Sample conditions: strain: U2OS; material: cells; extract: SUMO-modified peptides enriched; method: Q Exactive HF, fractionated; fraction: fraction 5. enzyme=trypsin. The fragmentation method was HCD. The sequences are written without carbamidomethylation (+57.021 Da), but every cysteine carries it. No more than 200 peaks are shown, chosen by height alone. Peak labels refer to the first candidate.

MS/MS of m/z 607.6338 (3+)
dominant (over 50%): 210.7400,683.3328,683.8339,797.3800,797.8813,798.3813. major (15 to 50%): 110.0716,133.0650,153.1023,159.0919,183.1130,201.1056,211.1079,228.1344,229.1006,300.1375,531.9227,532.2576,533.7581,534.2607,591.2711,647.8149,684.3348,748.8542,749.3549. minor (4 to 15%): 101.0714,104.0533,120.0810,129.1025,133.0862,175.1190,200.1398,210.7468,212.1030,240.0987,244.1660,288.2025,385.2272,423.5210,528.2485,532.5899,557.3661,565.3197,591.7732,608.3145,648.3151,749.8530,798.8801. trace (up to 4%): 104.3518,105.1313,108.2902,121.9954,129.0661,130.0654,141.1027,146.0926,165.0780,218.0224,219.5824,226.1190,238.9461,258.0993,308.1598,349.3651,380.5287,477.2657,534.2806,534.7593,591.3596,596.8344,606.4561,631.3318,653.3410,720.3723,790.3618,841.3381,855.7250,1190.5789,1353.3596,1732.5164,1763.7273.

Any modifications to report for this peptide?
None.

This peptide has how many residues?
A total of 16 residues.

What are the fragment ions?
175.1190	y1 +R
565.3197	y4 +FSR
533.7581	y9^2+
591.2711	y10^2+ +D
647.8149	y11^2+ +I
683.3328	y12^2+ +A
748.8542	y13^2+ +M
797.3800	y14^2+ +P
531.9227	y14^3+
228.1344	b2 +LN
211.1079	b2-NH3
308.1598	b3-NH3
200.1398	a2
201.1056	internal-PM-CO
212.1030	internal-NP
229.1006	internal-PM
300.1375	internal-PMA
528.2485	internal-PMAID
104.0533	imm M
120.0810	imm F
532.2576	y14^3+ M+1
532.5899	y14^3+ M+2
534.2607	y9^2+ M+1
534.7593	y9^2+ M+2
591.7732	y10^2+ M+1
648.3151	y11^2+ M+1
683.8339	y12^2+ M+1
684.3348	y12^2+ M+2
749.3549	y13^2+ M+1
749.8530	y13^2+ M+2
797.8813	y14^2+ M+1
798.3813	y14^2+ M+2
798.8801	y14^2+ M+3

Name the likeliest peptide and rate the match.
LNPMAIDSPAMDFSRR [near certain]